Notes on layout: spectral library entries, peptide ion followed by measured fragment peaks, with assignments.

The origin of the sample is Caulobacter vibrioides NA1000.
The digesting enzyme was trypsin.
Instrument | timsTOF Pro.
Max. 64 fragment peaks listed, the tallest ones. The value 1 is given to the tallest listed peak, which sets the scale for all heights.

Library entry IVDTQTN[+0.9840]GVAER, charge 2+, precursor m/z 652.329
285.1166;0.050
304.1606;0.051 = y2
328.1856;0.057 = b3
375.1971;0.060 = y3
410.2411;0.035
414.1631;0.062
429.2303;0.098 = b4
434.2216;0.107
438.2167;0.035 = y8^2
442.1801;0.034
454.2365;0.048
470.1246;0.036
485.1986;0.070
503.2150;0.091
512.2388;0.041
518.2059;0.047
531.2881;0.152 = y5
537.2411;0.079 = y10-H2O^2
539.2861;0.048 = b5-H2O
557.2939;0.060 = b5
563.2661;0.164
564.2486;0.046
565.2622;0.038
577.2627;0.085
586.7725;0.053 = y11-H2O^2
588.2733;0.067
598.2826;0.040
600.2042;0.036
614.2435;0.182
623.7858;0.048
624.1853;0.041
634.3108;0.057
636.2903;0.077
641.3326;0.046
648.3142;0.052
654.3030;0.292
676.3508;0.332
717.3101;0.060
731.3224;0.061
745.3359;0.077
747.2977;0.067
747.3592;0.494 = y7
805.3965;0.260
830.3845;0.067 = b8
840.3706;0.066
857.4155;0.066 = y8-H2O
858.4075;0.059
875.4190;0.123 = y8
876.4252;0.984
933.4844;0.047
976.4628;0.272 = y9
1005.4715;0.284
1073.4738;0.082
1073.4817;0.154 = y10-H2O
1074.4808;0.165 = y10-NH3
1090.4745;0.038
1091.4955;1.000 = y10
1092.4628;0.050
1190.5533;0.149 = y11
1204.5068;0.047
1253.5626;0.065
1285.6349;0.242
1289.5868;0.567
1302.6534;0.432
Chance of being right: 0.95

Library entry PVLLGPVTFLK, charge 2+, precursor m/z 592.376
169.1243;0.050
214.1526;0.042
254.1497;0.046 = internal GPV
281.2196;0.033
285.1581;0.041
288.1285;0.054
289.6869;0.063
298.1786;0.047 = internal PVT
310.1777;0.036
310.2123;0.554 = b3
338.1946;0.047
352.7242;0.041 = y6^2
359.1801;0.041
367.2315;0.035 = internal LGPV
375.2126;0.057
383.2671;0.041 = internal VLLG
395.2920;0.050
395.3046;0.041 = a4
401.2171;0.050
407.2597;0.038 = y3
408.2701;0.046
423.3005;0.123 = b4
427.2348;0.029
432.2670;0.031
434.2413;0.037
445.2355;0.039
445.2489;0.026
480.3155;0.093 = b5
486.2542;0.047
491.3059;0.038
508.3120;0.179 = y4
522.7796;0.036
530.3301;0.037
542.3363;0.042
569.3484;0.028
582.3743;0.051
597.3372;0.036
599.3483;0.023
648.4388;0.025
676.4373;0.052 = b7
685.4236;0.024
697.3942;0.030
700.4460;0.036
704.4138;0.073
704.4343;0.198 = y6
746.4341;0.041
761.4553;1.000 = y7
778.4911;0.033
784.4936;0.031
823.5086;0.042
827.5168;0.025
828.5193;0.045
841.5143;0.035
856.5141;0.035
874.5371;0.794 = y8
875.5685;0.034
875.6154;0.026
876.5653;0.073
907.5340;0.037
970.6033;0.046 = y9-NH3
987.6226;0.953 = y9
987.6586;0.061
1086.6985;0.151 = y10
1096.6512;0.027
Chance of being right: 0.99

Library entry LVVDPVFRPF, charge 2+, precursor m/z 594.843
213.0857;0.032 = internal DP
213.1619;0.016 = b2
245.0935;0.022
273.1448;0.019
306.1582;0.021
314.1729;0.019 = internal VVD
355.2327;0.021
358.7121;0.024
381.2455;0.015
381.7310;0.052
382.2479;0.026
399.1897;0.020
401.0300;0.015
427.2594;0.047 = b4
428.2500;0.018
439.1785;0.035
445.1687;0.017
457.7856;0.030
481.7396;0.030
483.2759;0.045
496.0980;0.037
500.3004;0.017 = internal PVFR
517.8961;0.027
522.2692;0.027
524.3100;0.027 = b5
530.2937;0.028
565.7570;0.034
566.3055;0.047 = y4
567.3096;0.053
568.3362;0.024
572.7843;0.020
586.2671;0.025
586.2977;0.017
587.2950;0.029
599.3057;0.027
599.3522;0.015
616.3381;0.033
617.3292;0.020
644.3606;0.019
645.3619;0.025
665.3765;0.091 = y5
681.2222;0.026
697.3649;0.015
698.8000;0.027
699.3233;0.025
702.2198;0.017
746.4124;0.018
762.4276;1.000 = y6
763.4674;0.027
772.8461;0.019
773.8413;0.025
784.3798;0.047
791.4723;0.015
810.2977;0.022
877.4548;0.389 = y7
893.5020;0.019
926.5324;0.022 = b8
944.4229;0.015
949.5394;0.017
952.5134;0.018
976.5288;0.420 = y8
979.5424;0.021
1075.5663;0.089
1079.5865;0.016
Chance of being right: 0.99

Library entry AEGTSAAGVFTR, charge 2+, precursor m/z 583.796
212.1051;0.062
214.0884;0.069
257.1113;0.075
258.1056;0.112 = b3
271.1064;0.045
272.1215;0.060
282.1299;0.048
299.1346;0.059
344.9780;0.050
352.1617;0.049
359.1572;0.055 = b4
360.1552;0.069
366.1570;0.045
370.1614;0.054
375.2144;0.065
392.1524;0.058
396.2225;0.051
407.6953;0.055
411.1652;0.051
414.2082;0.049
423.2381;0.242 = y3
427.1729;0.048
428.1773;0.103 = b5-H2O
431.6715;0.045
439.2316;0.051
446.2349;0.051 = y9-H2O^2
457.1754;0.059
463.1882;0.090
466.2462;0.049
466.7489;0.058
474.7399;0.050
475.7479;0.056
481.2027;0.105
517.2280;0.076 = b6
522.3000;0.147 = y4
525.2237;0.058
544.7659;0.051
547.7859;0.045
548.2742;0.133 = y11^2
553.2771;0.085
560.2377;0.053
566.7768;0.097
579.3245;1.000 = y5
588.2604;0.120 = b7
627.3133;0.049
633.3284;0.058 = y6-NH3
647.3641;0.050
650.3331;0.089
650.3600;0.995 = y6
650.3884;0.119
721.3991;0.473 = y7
723.4009;0.150
726.3450;0.049 = b9-H2O
769.3614;0.048
808.4319;0.790 = y8
808.4591;0.107
909.4772;0.055 = y9
910.4802;0.067
922.4829;0.057
923.4603;0.052
966.4980;0.844 = y10
1077.5305;0.049 = y11-H2O
1147.5712;0.207
1167.6542;0.137
Chance of being right: 0.99

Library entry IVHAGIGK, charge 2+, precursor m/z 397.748
209.0971;0.373
209.1036;0.321 = internal HA
212.1167;0.081
219.0845;0.081
220.1076;0.061
225.1208;0.050
235.1564;0.085
237.1151;0.049
237.1322;0.075 = internal VH
261.1590;0.059
266.1236;0.306 = internal HAG
285.1647;0.075
317.2175;0.109 = y3
332.2079;0.223 = b3-H2O
334.1878;0.055
343.1980;0.055
345.1662;0.060
350.2126;0.670 = b3
359.2423;0.053
361.7196;0.080
365.1948;0.295 = internal VHAG
374.2385;0.705 = y4
375.2248;0.122
378.2386;0.074
379.2103;0.375 = internal HAGI
391.7375;0.084
403.2570;0.062
409.2603;0.073
436.2332;0.194
445.2520;0.068
445.2766;1.000 = y5
448.2206;0.059
450.2753;0.099
454.2377;0.159
462.2340;0.059
476.2834;0.067
478.2763;0.197 = b5
492.2946;0.075
507.3073;0.069
535.2946;0.079
535.3165;0.071
537.3114;0.061
538.3065;0.073
549.3547;0.061
556.3093;0.061
563.2964;0.057
563.3679;0.059 = a6
564.3257;0.111
564.3492;0.055
576.3251;0.048
582.3049;0.147
582.3325;0.676
582.3344;0.952 = y6
591.3574;0.051 = b6
607.3399;0.051
620.3882;0.054 = a7
621.3904;0.063
632.3721;0.051
648.3862;0.132 = b7
666.3918;0.072
672.3661;0.067
681.3979;0.260 = y7
681.4182;0.121
701.3965;0.083
Chance of being right: 0.99